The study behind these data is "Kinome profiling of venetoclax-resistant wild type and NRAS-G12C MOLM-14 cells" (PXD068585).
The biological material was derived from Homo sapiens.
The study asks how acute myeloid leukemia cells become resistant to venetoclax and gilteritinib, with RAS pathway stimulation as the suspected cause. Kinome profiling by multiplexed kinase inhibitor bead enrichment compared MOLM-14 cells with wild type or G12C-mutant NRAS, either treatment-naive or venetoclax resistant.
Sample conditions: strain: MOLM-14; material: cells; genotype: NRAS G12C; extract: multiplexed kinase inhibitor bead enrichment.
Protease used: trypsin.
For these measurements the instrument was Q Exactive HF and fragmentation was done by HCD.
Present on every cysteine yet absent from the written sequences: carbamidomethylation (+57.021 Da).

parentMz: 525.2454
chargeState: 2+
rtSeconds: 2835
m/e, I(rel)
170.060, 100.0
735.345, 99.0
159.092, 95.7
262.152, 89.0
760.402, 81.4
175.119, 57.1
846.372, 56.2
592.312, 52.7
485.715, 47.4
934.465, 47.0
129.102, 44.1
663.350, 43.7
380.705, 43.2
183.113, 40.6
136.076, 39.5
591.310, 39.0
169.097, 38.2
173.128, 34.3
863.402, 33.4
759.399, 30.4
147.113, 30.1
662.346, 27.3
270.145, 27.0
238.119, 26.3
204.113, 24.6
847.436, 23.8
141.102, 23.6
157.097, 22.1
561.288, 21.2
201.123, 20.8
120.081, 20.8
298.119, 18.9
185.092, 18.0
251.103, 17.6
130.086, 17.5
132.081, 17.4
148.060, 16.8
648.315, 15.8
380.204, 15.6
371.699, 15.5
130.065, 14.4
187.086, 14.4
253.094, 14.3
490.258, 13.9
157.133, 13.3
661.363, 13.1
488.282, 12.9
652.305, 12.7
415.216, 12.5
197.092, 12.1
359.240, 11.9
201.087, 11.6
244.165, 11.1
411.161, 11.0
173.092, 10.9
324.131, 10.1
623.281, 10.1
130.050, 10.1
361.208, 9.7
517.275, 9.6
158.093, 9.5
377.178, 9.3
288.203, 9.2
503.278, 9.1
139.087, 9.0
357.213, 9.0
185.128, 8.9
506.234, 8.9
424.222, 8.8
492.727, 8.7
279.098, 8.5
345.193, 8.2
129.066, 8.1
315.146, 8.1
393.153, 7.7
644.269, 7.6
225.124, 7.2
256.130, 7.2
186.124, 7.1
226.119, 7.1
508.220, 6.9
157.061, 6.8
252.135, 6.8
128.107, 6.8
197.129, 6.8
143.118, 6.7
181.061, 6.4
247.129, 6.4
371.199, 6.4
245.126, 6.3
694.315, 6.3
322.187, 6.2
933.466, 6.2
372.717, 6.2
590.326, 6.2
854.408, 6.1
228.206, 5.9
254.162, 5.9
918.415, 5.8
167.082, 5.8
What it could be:
#1 WQSCEALR: firm, 99%
PTMs: only the fixed ones
Calculated monoisotopic mass: 1048.4760 Da
Precursor mass error: +0.2 ppm
Bond coverage: 7 of 7
Observed mass: 1048.476 Da
Peak identities:
158.093  y1-NH3
159.092  imm(W)
175.119  y1
288.203  y2
298.119  b2-NH3
315.146  b2
359.240  y3
488.282  y4
648.315  y5
735.345  y6
846.372  y7-NH3
863.402  y7